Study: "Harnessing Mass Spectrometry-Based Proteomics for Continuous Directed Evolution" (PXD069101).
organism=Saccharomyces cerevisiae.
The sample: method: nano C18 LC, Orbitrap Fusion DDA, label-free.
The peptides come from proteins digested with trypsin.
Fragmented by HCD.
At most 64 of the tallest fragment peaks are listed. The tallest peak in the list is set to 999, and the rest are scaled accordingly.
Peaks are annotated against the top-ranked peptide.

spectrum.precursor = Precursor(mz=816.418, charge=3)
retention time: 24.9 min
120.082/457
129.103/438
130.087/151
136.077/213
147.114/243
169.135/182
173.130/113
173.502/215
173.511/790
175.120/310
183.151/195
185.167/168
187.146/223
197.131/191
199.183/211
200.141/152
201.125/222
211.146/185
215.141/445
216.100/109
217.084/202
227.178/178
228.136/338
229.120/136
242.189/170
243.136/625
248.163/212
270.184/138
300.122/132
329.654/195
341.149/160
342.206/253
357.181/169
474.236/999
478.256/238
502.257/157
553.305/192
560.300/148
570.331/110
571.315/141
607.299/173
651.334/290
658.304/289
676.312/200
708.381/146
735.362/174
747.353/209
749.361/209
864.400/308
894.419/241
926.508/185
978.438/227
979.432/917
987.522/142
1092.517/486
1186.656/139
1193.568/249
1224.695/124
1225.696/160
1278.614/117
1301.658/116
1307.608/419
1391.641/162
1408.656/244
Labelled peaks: 147.114 [y1+ +K]; 248.163 [y2+ +T]; 478.256 [y4+ +TE]; 607.299 [y5+ +E]; 735.362 [y6+ +Q]; 864.400 [y7+ +E]; 979.432 [y8+ +D]; 1092.517 [y9+ +L]; 1193.568 [y10+ +T]; 1307.608 [y11+ +N]; 1408.656 [y12+ +T]; 243.136 [b2+ +IE]; 342.206 [b3+ +V]; 571.315 [b5+ +QT]; 926.508 [b8+ +LQN]; 129.103 [y1-H2O+]; 130.087 [y1-NH3+]; 1391.641 [y12-NH3+]; 553.305 [b5-H2O+]; 215.141 [a2+]; 357.181 [int. EVQ]
Likeliest peptide: IEVQTLQNLTNTLDEQETETK
ID confidence: firm, 99%
PTMs: none
Elemental formula: C102H171N27O42
Calculated mass: 2446.2075 Da
Explained intensity: 40%
Cleavages seen: 15 of 20
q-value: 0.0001
Protein: Protein transport protein SEC31 (SEC31, P38968)
Neutral mass: 2446.232 Da
Residues the ladder does not order: I1-E2, Q4-T5, L6-N8, T18-E19